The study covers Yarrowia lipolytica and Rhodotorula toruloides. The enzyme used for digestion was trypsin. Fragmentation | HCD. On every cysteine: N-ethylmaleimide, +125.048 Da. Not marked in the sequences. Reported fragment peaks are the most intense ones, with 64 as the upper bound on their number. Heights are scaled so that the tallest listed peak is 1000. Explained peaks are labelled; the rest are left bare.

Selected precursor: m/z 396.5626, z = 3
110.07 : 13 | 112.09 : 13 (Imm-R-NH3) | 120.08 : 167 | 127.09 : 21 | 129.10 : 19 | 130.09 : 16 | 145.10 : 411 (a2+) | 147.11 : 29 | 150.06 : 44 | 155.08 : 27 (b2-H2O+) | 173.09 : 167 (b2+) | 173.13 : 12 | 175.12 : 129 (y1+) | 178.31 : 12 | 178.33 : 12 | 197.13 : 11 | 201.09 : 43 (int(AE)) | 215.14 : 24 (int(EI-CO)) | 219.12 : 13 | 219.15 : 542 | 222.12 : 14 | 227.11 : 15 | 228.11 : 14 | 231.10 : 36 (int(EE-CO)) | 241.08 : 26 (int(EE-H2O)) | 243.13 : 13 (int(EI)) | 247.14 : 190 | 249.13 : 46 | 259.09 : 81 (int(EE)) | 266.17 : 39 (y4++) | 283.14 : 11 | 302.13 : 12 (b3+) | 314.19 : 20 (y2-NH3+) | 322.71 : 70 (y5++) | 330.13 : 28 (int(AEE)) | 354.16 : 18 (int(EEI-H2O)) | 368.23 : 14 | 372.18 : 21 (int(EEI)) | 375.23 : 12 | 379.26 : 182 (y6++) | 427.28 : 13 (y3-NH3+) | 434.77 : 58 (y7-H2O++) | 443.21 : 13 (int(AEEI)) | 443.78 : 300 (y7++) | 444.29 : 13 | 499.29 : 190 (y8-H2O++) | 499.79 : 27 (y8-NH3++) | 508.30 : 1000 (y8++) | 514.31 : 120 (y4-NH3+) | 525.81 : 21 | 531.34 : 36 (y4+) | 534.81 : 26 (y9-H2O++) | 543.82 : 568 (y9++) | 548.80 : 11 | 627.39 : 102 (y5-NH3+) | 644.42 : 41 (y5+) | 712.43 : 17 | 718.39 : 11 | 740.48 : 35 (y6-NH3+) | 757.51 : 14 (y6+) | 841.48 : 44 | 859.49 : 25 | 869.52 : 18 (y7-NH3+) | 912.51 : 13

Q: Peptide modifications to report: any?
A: No, nothing to report.

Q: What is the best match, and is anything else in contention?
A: TAEEILSLRR (prob. 99%)